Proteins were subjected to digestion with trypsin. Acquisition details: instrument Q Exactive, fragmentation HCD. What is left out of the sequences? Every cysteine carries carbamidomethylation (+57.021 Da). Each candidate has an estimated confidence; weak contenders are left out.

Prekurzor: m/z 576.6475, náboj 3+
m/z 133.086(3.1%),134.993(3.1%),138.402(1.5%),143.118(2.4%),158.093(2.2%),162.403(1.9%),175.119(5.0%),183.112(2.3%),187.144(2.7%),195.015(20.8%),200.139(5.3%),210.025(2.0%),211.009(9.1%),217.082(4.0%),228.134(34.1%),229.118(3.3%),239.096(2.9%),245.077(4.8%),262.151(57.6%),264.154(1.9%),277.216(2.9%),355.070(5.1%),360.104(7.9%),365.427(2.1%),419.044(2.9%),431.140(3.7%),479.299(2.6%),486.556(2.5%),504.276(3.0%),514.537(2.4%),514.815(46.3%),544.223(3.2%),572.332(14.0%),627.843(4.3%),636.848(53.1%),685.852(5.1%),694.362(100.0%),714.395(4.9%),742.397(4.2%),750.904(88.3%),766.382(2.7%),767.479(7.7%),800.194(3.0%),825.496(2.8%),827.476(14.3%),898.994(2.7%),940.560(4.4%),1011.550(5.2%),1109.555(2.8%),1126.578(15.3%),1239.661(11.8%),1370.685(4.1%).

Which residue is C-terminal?
R = arginine.

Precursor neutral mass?
Computed: 1726.921 Da. Method: (m/z − 1.00728) × 3.

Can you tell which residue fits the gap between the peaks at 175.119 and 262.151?
Gap of 87.032 observed, consistent with residue mass 87.032 for serine (S).

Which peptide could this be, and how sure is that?
  GGIIDEDALLRALESR | very high

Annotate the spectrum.
- 158.093: y1-NH3
- 175.119: y1
- 200.139: a3
- 217.082: ES internal
- 228.134: b3
- 229.118: ID internal
- 245.077: DE internal
- 262.151: y2
- 360.104: DED internal
- 431.140: DEDA internal
- 479.299: y8 2+
- 504.276: y4
- 514.815: y9 2+
- 572.332: y10 2+
- 627.843: y11-H2O 2+
- 636.848: y11 2+
- 685.852: y12-NH3 2+
- 694.362: y12 2+
- 714.395: y6-NH3
- 742.397: y13-NH3 2+
- 750.904: y13 2+
- 827.476: y7-NH3
- 940.560: y8-NH3
- 1370.685: y12-NH3

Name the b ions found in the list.
b3.

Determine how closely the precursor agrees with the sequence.
With a calculated m/z of 576.6477, the error comes to -0.4 ppm.

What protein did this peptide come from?
D-3-phosphoglycerate dehydrogenase (LOC106581777, A0A1S3NWB8), residues 237 to 252.